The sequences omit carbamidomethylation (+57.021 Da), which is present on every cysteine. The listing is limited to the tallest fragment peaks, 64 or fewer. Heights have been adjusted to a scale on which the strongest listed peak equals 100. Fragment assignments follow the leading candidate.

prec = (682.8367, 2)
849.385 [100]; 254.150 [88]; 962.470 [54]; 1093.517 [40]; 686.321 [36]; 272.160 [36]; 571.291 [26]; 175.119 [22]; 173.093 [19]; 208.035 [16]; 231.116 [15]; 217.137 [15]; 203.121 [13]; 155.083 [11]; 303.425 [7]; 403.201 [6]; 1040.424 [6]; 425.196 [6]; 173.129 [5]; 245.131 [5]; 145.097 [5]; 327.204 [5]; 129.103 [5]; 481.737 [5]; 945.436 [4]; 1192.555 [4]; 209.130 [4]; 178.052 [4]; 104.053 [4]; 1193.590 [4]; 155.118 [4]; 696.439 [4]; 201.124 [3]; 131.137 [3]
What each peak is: y1 175.119, y5 571.291, y6 686.321, y7 849.385, y7^2 425.196, y8 962.470, y8^2 481.737, y9 1093.517, b2 173.093, b3 272.160, b4 403.201, y8-NH3 945.436, b2-H2O 155.083, b3-H2O 254.150, a2 145.097, int TV-CO 173.129, int TV 201.124, int VM-CO 203.121, int ML-CO 217.137, int VM 231.116, int ML 245.131, immonium M 104.053
Candidate sequences:
* ATVMLYDD[-18.0106]GNKR (0.85)
* other (0.15)
Bond coverage: 7 of 11 | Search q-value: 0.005 | From protein: Vasodilator-stimulated phosphoprotein (VASP, P50552) | Protein positions: 11-22 | Protein's organism: Homo sapiens | Stretches of unproven order: A1-T2, D8-K11

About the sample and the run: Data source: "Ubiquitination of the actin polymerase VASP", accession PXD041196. The sample analysed here came from Homo sapiens. Conditions of this sample: strain: HEK293; material: immunoprecipitated Myc-VASP gel band; genotype: overexpression of Myc-tagged human VASP; treatment: MG-132; dose: 10 µM; time: 1 h; extract: Myc immunoprecipitation. Enzymatic digestion was performed using trypsin. Recorded with HCD fragmentation (instrument: Q Exactive HF).